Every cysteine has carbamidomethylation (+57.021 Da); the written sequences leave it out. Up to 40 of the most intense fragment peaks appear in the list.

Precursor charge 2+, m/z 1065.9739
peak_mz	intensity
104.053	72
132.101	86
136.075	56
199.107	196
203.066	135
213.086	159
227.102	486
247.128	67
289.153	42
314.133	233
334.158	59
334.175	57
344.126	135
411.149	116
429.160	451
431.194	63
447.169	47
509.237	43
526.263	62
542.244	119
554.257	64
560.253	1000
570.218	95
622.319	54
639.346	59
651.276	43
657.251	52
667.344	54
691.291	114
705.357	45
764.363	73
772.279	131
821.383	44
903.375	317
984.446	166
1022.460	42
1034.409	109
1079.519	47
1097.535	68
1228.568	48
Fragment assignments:
  104.053 immonium M
  132.101 y1
  136.075 immonium Y
  199.107 PE-CO internal
  203.066 SD internal
  213.086 PD internal
  227.102 PE internal
  247.128 y2
  314.133 PES internal
  334.158 y3
  334.175 b3
  344.126 MPD internal
  429.160 PESD internal
  431.194 LMAD internal
  526.263 a5
  542.244 y5-H2O
  554.257 b5
  560.253 y5
  570.218 PDMPE internal
  639.346 a6
  657.251 PDMPES internal
  667.344 b6
  691.291 y6
  903.375 y8
  984.446 b9
  1034.409 y9
  1079.519 b10-H2O
  1097.535 b10
  1228.568 b11
Interpretation: YGIGYLMADIMPDMPESDL [99%]
Mods: none
Bond coverage: 11 of 18
From protein: Sodium-dependent neutral amino acid transporter B(0)AT2 (SLC6A15, Q9H2J7)
Protein positions: 712-730
Organism: Homo sapiens
Observed mass: 2129.933 Da
Residues the ladder does not order: Y1-I3, G4-Y5, M7-D9, P12-D13, P15-E16

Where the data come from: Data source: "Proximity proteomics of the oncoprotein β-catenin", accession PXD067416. Sample species: Homo sapiens. Sample conditions: strain: HEK293T; material: cells, streptavidin pull-down of biotinylated proteins; treatment: biotin; dose: 500 µM biotin; time: 3 h biotin labelling; medium: DMEM with 10% fetal bovine serum. Proteolysis: trypsin. Which instrument and fragmentation? LTQ Orbitrap Velos and HCD.